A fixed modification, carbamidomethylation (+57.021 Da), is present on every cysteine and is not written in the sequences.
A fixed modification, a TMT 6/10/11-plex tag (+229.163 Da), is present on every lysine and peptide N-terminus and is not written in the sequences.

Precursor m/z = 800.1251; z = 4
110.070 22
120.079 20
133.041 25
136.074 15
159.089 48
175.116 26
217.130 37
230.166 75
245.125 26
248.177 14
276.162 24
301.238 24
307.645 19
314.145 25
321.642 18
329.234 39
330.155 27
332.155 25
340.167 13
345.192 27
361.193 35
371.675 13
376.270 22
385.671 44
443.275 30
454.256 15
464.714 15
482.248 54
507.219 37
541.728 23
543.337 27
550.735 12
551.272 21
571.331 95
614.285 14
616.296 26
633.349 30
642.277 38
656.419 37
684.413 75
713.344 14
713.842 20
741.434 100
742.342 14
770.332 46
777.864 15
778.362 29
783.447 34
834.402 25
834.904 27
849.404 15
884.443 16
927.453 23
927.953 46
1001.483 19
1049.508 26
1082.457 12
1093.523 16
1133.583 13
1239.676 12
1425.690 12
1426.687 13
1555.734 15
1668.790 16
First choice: DHCQWGSPFSVIEYECKPNETR
Conf.: 99%
Formula: C134[13C]8H211N35[15N]2O43S2 | Error: -12.5 ppm | Taxon: Mus musculus | Precursor neutral mass: 3196.471 Da | Residues the ladder does not order: W5-G6, P8-F9, S10-V11, Y14-E15, C16-K17, P18-E20
Matched peaks: 110.07 (Imm-H), 120.08 (Imm-F), 133.04 (Imm-C(cam)), 136.07 (Imm-Y), 159.09 (Imm-W), 175.12 (y1), 230.17 (intact tag), 276.16 (y2), 314.15 (SPF-18 internal), 321.64 (b3(2+)), 332.16 (SPF internal), 345.19 (b1), 385.67 (b4(2+)), 454.26 (a2), 482.25 (b2), 507.22 (b6(2+)), 541.73 (b7-18(2+)), 550.74 (b7(2+)), 614.29 (a3), 616.30 (y5), 642.28 (b3), 713.34 (y9(2+)), 713.84 (y9(2+)+i), 742.34 (a4), 770.33 (b4), 777.86 (y10(2+)), 834.40 (y11(2+)), 834.90 (y11(2+)+i), 927.45 (y13(2+)), 927.95 (y13(2+)+i), 1049.51 (y15(2+)), 1082.46 (b7-18), 1133.58 (y7), 1425.69 (y9), 1426.69 (y9+i)

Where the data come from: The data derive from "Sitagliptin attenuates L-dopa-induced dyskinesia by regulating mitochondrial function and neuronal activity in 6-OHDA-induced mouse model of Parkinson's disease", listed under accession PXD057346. Sample from Mus musculus. Sample conditions: run type: fraction series; material: striatum; mixed conditions: vehicle + L-dopa and sitagliptin + L-dopa; fraction: fraction 09. Cleaved with trypsin. Run on Orbitrap Exploris 240, fragmented with HCD.